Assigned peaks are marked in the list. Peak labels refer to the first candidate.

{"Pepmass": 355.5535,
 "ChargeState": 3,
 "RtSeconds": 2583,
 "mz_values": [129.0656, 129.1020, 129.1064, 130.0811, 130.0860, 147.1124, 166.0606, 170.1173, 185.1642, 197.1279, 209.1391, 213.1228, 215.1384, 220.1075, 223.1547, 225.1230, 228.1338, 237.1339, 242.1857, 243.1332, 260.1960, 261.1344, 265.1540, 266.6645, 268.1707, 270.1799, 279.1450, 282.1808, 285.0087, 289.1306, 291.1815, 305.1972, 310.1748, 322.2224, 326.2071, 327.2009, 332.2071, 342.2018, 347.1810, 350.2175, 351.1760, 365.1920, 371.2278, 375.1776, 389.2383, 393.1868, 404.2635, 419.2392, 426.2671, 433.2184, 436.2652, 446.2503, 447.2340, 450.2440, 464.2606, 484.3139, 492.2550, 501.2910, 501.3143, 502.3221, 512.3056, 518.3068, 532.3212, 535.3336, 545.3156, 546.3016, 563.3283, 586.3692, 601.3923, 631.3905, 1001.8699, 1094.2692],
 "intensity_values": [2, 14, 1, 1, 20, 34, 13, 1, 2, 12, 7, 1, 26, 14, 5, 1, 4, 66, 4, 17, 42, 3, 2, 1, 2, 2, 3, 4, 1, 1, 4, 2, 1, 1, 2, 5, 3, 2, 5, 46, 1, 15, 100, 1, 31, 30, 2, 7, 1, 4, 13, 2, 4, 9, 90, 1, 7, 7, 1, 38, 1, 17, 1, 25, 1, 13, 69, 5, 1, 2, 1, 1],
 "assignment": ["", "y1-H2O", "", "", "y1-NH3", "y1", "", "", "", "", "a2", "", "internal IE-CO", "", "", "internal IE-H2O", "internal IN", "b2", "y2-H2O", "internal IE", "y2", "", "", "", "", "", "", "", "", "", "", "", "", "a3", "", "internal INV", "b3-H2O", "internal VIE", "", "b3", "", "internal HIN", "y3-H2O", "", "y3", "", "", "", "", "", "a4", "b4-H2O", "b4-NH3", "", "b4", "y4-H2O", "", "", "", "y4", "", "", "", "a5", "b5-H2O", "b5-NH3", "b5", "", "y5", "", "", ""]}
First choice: VHINVIEIK (prob. 0.99)
Mods: none; Calculated monoisotopic mass: 1063.6390 Da; Bonds covered: 7 of 8; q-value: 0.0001

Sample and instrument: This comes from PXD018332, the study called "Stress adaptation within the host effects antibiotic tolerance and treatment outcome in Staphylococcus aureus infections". The material is from Staphylococcus aureus. Proteins were digested with trypsin. Acquisition instrument: Q Exactive.